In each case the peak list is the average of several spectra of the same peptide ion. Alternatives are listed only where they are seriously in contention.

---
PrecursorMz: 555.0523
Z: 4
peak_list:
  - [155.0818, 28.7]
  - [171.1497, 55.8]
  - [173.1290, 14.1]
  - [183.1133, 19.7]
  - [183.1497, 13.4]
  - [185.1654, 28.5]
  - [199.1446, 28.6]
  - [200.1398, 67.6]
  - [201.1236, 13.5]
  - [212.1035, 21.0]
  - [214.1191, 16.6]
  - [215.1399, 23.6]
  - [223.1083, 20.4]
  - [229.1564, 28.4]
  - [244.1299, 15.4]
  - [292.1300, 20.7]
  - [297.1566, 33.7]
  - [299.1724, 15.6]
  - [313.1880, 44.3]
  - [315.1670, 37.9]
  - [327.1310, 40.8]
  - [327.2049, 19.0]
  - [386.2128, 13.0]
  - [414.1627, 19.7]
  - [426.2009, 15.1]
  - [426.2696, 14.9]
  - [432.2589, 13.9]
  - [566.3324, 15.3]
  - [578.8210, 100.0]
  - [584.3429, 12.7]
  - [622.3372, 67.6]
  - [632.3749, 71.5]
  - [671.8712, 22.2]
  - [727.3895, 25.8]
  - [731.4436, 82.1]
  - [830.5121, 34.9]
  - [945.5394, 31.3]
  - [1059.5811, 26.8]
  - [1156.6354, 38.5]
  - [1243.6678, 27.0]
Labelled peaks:
432.2589	y3 +REK
632.3749	y5 +SI
731.4436	y6 +V
830.5121	y7 +V
945.5394	y8 +D
1059.5811	y9 +N
1156.6354	y10 +P
578.8210	y10(2+)
386.2128	y10(3+)
1243.6678	y11 +S
622.3372	y11(2+)
671.8712	y12(2+) +V
199.1446	b2 +VV
313.1880	b3 +N
426.2696	b4 +I
584.3429	b6 +AS
727.3895	y13-NH3(2+)
566.3324	b6-H2O
171.1497	a2
173.1290	int(SI-CO)
183.1133	int(SI-H2O)
201.1236	int(SI)
212.1035	int(PN)
214.1191	int(VN)
292.1300	int(YQ)
297.1566	int(QVS-H2O)
299.1724	int(NIA)
315.1670	int(QVS)
327.1310	int(PND)
327.2049	int(VNI)
414.1627	int(SPND)
426.2009	int(PNDV)
ID: VVNIASYQVSPNDVVSIREK - near certain
Calculated mass: 2216.1801 Da | Matched intensity: 82% | Bonds covered: 13 of 19 | Protein match: Small ribosomal subunit protein uS4 (rpsD, P0A7V8) | Protein positions: 129-148 | Organism: Escherichia coli

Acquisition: Source organism: Escherichia coli. The experiment used HCD for fragmentation.